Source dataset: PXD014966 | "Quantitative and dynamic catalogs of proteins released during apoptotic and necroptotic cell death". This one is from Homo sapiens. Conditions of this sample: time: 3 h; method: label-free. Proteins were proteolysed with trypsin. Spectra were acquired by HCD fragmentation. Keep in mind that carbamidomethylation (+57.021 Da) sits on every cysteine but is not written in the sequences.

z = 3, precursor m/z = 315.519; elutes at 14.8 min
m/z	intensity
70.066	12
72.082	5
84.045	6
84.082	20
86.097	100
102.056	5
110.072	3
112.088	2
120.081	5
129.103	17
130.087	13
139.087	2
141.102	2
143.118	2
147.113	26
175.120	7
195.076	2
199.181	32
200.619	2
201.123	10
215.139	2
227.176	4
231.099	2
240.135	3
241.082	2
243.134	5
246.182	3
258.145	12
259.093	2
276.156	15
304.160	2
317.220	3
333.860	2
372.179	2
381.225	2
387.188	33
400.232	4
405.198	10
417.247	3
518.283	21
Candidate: KLEEGAAVK [90%]
PTMs: none
Calculated mass: 943.5338 Da
Intensity explained: 50%
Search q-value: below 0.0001
From protein: CapZ-interacting protein (RCSD1, Q6JBY9)
Taxon: Homo sapiens
Precursor neutral mass: 943.535 Da
Order not fixed by the main ion series: K1-A6
Annotated peaks:
- L/I immonium, 86.097
- y1, 147.113
- K-NH3 immonium, 84.082
- y1-H2O, 129.103
- y1-NH3, 130.087
- E-H2O immonium, 84.045
- E immonium, 102.056
- V immonium, 72.082
- y3, 317.220
- y2, 246.182
- internal LEE, 372.179